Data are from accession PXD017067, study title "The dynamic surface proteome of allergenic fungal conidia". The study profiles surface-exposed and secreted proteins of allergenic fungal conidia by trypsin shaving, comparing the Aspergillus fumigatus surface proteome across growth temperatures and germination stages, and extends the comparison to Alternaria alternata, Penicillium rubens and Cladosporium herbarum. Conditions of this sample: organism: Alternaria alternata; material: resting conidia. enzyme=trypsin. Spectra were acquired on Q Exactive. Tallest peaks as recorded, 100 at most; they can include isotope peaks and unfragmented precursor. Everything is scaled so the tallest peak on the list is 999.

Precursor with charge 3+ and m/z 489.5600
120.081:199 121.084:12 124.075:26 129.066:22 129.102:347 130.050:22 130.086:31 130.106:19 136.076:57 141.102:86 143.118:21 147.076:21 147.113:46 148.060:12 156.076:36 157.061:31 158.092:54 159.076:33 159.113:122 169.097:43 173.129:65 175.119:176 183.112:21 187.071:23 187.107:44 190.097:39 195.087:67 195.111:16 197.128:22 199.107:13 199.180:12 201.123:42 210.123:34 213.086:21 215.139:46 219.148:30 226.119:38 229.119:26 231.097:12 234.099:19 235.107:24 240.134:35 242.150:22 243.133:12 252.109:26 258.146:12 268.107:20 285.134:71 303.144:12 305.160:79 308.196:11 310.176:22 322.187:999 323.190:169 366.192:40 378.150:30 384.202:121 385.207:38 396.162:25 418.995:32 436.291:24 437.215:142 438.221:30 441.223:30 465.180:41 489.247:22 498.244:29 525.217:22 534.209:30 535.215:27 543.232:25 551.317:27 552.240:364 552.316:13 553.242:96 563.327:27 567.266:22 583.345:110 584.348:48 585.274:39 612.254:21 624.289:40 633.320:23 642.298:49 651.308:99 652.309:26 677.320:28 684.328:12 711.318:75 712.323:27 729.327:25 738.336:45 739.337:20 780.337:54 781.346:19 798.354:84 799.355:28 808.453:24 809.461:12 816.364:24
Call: VFHGGSGSSVDDFR, 0.99
Modified residues: none
Precursor error: -0.3 ppm
Matched intensity: 63%
Bonds covered: 11 of 13
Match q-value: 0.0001
Neutral mass: 1465.658 Da
Peak assignments: 175.119 -> y1, 322.187 -> y2, 437.215 -> y3, 552.240 -> y4, 651.308 -> y5, 738.336 -> y6, 384.202 -> b3, 441.223 -> b4, 498.244 -> b5, 585.274 -> b6, 642.298 -> b7, 729.327 -> b8, 816.364 -> b9, 158.092 -> y1-NH3, 305.160 -> y2-NH3, 268.107 -> y4-NH3^2, 366.192 -> b3-H2O, 567.266 -> b6-H2O, 624.289 -> b7-H2O, 711.318 -> b8-H2O, 798.354 -> b9-H2O, 219.148 -> a2, 159.113 -> internal SV-CO, 169.097 -> internal SV-H2O, 187.107 -> internal SV, 195.087 -> internal HG, 252.109 -> internal HGG, 285.134 -> internal FH, 120.081 -> imm. F, 121.084 -> imm. F 13C, 323.190 -> y2 13C, 385.207 -> b3 13C, 438.221 -> y3 13C, 553.242 -> y4 13C, 652.309 -> y5 13C, 712.323 -> b8-H2O 13C, 739.337 -> y6 13C, 799.355 -> b9-H2O 13C